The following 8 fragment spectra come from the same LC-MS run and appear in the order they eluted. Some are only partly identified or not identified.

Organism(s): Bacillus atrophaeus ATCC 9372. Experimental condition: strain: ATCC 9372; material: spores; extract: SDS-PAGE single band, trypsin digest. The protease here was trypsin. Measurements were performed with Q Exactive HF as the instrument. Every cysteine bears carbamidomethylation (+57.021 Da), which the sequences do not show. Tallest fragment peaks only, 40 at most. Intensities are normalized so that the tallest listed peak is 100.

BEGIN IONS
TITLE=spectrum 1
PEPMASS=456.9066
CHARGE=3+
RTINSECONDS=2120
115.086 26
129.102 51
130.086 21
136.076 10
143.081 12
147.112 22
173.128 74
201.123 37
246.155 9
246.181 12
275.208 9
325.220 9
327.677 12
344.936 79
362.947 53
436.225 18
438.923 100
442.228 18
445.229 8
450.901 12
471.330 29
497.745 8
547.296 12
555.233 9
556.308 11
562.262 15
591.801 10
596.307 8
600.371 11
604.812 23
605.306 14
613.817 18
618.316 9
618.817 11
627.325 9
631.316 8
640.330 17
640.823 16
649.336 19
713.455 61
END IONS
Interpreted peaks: a2 = 115.086 | y1-H2O = 129.102 | y1-NH3 = 130.086 | b2 = 143.081 | y1 = 147.112 | y2 = 246.181 | precursor-H2O+++ = 450.901 | b9++ = 497.745 | y9-H2O++ = 547.296 | y9++ = 556.308 | b10++ = 562.262 | y10-H2O++ = 604.812 | y10-NH3++ = 605.306 | y10++ = 613.817 | y11-H2O++ = 640.330 | y11-NH3++ = 640.823 | y11++ = 649.336
ID: AADKITDLKEVK with a calcium ion in place of two protons (+37.947 Da); the site is not settled
Match confidence: 0.90
Runners-up: -

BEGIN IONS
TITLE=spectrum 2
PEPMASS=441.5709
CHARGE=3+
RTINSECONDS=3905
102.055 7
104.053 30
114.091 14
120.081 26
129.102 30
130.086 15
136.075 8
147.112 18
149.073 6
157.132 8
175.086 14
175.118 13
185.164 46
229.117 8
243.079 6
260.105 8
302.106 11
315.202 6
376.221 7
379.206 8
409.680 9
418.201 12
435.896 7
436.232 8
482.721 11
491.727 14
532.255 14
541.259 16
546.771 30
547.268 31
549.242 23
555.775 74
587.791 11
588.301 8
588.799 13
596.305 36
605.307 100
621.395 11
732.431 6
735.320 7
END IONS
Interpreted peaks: imm. E = 102.055 | y1-H2O = 129.102 | y1-NH3 = 130.086 | y1 = 147.112 | a2 = 185.164 | internal EV = 229.117 | b7++ = 418.201 | precursor-NH3+++ = 435.896 | precursor-NH3+++ 13C = 436.232 | y9-H2O++ = 546.771 | y9-H2O++ 13C = 547.268 | y9++ = 555.775 | b10++ = 588.799 | y10-H2O++ = 596.305 | y10++ = 605.307
ID: LVGRIEEVIEK with a calcium ion in place of two protons (+37.947 Da) (unlocalised)
Match confidence: 0.40
Runners-up: -

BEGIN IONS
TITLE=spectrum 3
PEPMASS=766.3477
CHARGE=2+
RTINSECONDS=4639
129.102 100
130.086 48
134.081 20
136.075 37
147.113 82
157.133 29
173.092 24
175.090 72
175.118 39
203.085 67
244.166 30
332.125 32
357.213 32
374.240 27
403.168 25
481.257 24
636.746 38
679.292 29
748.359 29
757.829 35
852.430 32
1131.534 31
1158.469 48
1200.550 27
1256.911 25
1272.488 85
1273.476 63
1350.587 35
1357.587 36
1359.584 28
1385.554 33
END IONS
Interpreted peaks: y1-H2O = 129.102 | y1-NH3 = 130.086 | imm. Y = 136.075 | y1 = 147.113 | a2 = 175.090 | b2 = 203.085 | b3 = 332.125 | y3-NH3 = 357.213 | y3 = 374.240 | b4 = 403.168 | precursor-NH3++ = 757.829 | y7 = 852.430 | b10 = 1158.469 | y10 = 1200.550 | b11 = 1272.488
ID: MAEAYNMPVENIK plus a sodium ion in place of a proton (+21.982 Da), site not determined
Match confidence: 0.90
Runners-up: -

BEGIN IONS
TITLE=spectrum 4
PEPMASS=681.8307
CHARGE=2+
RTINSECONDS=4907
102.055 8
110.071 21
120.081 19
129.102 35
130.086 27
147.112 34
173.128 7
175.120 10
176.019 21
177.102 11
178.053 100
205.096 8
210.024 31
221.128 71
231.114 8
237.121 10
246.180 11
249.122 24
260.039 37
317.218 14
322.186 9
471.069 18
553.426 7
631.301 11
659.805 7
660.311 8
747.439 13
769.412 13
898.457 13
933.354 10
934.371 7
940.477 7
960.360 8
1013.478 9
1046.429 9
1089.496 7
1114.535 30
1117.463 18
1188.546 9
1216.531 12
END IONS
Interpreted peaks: imm. F = 120.081 | y1-H2O = 129.102 | y1-NH3 = 130.086 | y1 = 147.112 | a2 = 221.128 | b2-H2O = 231.114 | y2 = 246.180 | b2 = 249.122 | y3 = 317.218 | y11++ = 631.301 | y7 = 747.439 | y8 = 898.457 | b8 = 933.354 | y9 = 1013.478 | b9 = 1046.429 | y10 = 1114.535 | b10 = 1117.463 | a11 = 1188.546 | b11 = 1216.531
ID: TFTDEPYGIAVK, carrying a sodium ion in place of a proton (+21.982 Da) at an undetermined site
Match confidence: 0.90
Runners-up: -

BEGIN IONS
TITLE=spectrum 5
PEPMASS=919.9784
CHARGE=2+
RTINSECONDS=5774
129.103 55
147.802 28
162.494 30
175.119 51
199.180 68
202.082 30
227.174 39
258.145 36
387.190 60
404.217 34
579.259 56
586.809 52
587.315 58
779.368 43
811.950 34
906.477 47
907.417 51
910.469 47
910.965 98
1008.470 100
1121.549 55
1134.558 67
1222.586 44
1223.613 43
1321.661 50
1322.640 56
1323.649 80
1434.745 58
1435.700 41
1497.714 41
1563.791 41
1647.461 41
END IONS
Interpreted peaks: y1 = 175.119 | a2 = 199.180 | internal NS = 202.082 | b2 = 227.174 | y5 = 579.259 | y7 = 779.368 | y8 = 907.417 | precursor-H2O++ = 910.469 | precursor-NH3++ = 910.965 | y9 = 1008.470 | y10 = 1121.549 | y11 = 1222.586 | y12 = 1323.649 | y14 = 1497.714
ID: LINSSTTLTQSIASMDR via the M+1 peak
Match confidence: 0.90
Runners-up: -

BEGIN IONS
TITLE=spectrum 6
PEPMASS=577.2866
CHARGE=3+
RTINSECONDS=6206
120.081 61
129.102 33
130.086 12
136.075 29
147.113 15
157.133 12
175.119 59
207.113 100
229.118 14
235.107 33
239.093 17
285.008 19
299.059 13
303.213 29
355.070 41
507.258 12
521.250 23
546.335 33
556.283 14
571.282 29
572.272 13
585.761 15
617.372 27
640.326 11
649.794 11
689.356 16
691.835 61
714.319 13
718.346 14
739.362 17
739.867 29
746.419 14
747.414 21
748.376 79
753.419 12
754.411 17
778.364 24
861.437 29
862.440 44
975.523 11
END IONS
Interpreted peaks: imm. F = 120.081 | y1 = 175.119 | a2 = 207.113 | b2 = 235.107 | y2 = 303.213 | precursor-H2O+++ = 571.282 | b6 = 617.372 | y5 = 689.356 | y12++ = 691.835 | y13-H2O++ = 739.362 | y13-NH3++ = 739.867 | y13++ = 748.376 | b14++ = 778.364
ID: SFLGIVGSLEEQEKR and a calcium ion in place of two protons (+37.947 Da), position not fixed by the fragments
Match confidence: 0.40
Runners-up: -

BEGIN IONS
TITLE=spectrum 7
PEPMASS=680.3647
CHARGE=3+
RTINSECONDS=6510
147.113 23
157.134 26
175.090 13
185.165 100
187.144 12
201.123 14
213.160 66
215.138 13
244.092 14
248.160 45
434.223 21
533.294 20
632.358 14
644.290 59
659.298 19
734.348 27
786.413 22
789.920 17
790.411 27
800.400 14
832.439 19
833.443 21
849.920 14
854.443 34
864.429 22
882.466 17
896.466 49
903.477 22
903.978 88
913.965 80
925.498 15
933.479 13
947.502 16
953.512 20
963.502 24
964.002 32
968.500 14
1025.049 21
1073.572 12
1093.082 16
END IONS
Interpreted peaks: y1 = 147.113 | a2 = 185.165 | b2 = 213.160 | y2 = 248.160 | y4 = 434.223 | y5 = 533.294 | y6 = 632.358 | y14++ = 800.400 | y8 = 832.439 | y15++ = 864.429 | b16++ = 896.466 | y16++ = 913.965 | b8 = 947.502 | y17++ = 963.502 | y17++ 13C = 964.002
ID: IVVQAEREFLAEVVGETK and a sodium ion in place of a proton (+21.982 Da), position not fixed by the fragments
Match confidence: 0.90
Runners-up: -

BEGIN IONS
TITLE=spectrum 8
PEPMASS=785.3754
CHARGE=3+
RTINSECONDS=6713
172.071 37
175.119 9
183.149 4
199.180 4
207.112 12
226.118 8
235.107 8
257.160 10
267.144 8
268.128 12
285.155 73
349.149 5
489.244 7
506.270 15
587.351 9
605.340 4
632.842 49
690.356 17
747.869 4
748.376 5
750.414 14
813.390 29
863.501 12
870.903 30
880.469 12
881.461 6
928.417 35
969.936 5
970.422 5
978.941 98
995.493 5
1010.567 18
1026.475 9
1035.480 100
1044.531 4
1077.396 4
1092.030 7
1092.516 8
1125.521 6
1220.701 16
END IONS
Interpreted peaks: b2 = 172.071 | y1 = 175.119 | internal YA-CO = 207.112 | internal YA = 235.107 | a3 = 257.160 | b3-H2O = 267.144 | b3-NH3 = 268.128 | b3 = 285.155 | y4-NH3 = 489.244 | y4 = 506.270 | y5 = 605.340 | y10++ = 632.842 | y11++ = 690.356 | y12++ = 747.869 | y12++ 13C = 748.376 | y13++ = 813.390 | y14++ = 870.903 | y7 = 880.469 | y15++ = 928.417 | y16-H2O++ = 969.936 | y16-NH3++ = 970.422 | y16++ = 978.941 | y8 = 995.493 | y17-H2O++ = 1026.475 | y17++ = 1035.480 | y18++ = 1092.030
ID: NGLLTDDMDDLRDFQVPYAR
Match confidence: 0.99
Runners-up: -